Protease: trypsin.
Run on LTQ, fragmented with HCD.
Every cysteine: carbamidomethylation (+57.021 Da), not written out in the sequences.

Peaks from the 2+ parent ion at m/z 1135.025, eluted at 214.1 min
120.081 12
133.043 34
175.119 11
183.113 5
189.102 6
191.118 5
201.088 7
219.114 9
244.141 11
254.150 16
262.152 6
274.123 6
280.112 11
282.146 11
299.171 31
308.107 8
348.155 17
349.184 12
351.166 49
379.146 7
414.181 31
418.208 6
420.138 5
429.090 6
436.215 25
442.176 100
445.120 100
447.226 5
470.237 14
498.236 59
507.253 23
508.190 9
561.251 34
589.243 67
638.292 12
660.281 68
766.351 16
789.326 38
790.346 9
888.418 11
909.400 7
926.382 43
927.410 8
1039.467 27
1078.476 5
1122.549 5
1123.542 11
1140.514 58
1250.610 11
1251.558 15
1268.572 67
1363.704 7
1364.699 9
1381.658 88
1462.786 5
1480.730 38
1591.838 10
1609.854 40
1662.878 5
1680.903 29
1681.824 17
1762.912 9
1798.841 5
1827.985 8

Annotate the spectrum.
175.119 y1, 262.152 y2, 349.184 y3, 436.215 y4, 507.253 y5, 638.292 y6, 766.351 y7, 926.382 y8, 1039.467 y9, 1140.514 y10, 1268.572 y11, 1381.658 y12, 1480.730 y13, 282.146 b3, 442.176 b4, 589.243 b5, 660.281 b6, 789.326 b7, 244.141 y2-H2O, 418.208 y4-H2O, 254.150 a3, 414.181 a4, 561.251 a5, 191.118 int(FA-CO), 201.088 int(AE), 219.114 int(FA), 274.123 int(LC), 280.112 int(CF-CO), 308.107 int(CF), 348.155 int(FAE), 379.146 int(CFA), 420.138 int(CQM), 447.226 int(FAEV), 508.190 int(CFAE), 120.081 imm(F), 133.043 imm(C(cam))

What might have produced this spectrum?
(-17.03)-QGLCFAEVLQTICQMASSSR (99%)